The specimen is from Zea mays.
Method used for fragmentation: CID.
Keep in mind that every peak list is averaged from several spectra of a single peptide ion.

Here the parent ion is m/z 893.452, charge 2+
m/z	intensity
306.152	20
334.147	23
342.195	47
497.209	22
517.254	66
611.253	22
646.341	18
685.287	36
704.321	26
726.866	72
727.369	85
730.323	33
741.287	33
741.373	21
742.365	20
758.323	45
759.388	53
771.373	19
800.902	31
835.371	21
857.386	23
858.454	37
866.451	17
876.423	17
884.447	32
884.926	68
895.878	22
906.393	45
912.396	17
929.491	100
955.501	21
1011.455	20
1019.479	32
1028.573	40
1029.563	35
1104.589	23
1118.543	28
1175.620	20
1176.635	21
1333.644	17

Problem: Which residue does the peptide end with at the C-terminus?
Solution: It is lysine (K).

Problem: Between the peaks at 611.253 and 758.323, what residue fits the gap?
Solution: A residue mass of 147.068, that of phenylalanine (F), matches the observed gap of 147.070.

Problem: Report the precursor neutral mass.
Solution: Neutral mass: 1784.889 Da; formula: (m/z − 1.00728) × 2.

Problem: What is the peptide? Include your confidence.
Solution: {"WFYNFVAVNKPTDGK": "high, 99%"}

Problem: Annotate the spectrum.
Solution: 306.152 a(2), 334.147 b(2), 497.209 b(3), 517.254 y(5), 611.253 b(4), 726.866 y(13)²⁺, 727.369 y(13)²⁺ iso1, 730.323 a(5), 741.287 b(5)-NH3, 741.373 y(7)-H2O, 742.365 y(7)-NH3, 758.323 b(5), 759.388 y(7), 857.386 b(6), 858.454 y(8), 884.926 p-NH3²⁺, 929.491 y(9), 1175.620 y(11), 1176.635 y(11) iso1

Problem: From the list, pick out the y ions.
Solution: y5, y7, y8, y9, y11 and y13.

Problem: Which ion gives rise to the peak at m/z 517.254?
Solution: It is y(5) at m/z 517.254: the last 5 residues (PTDGK), charge 1+.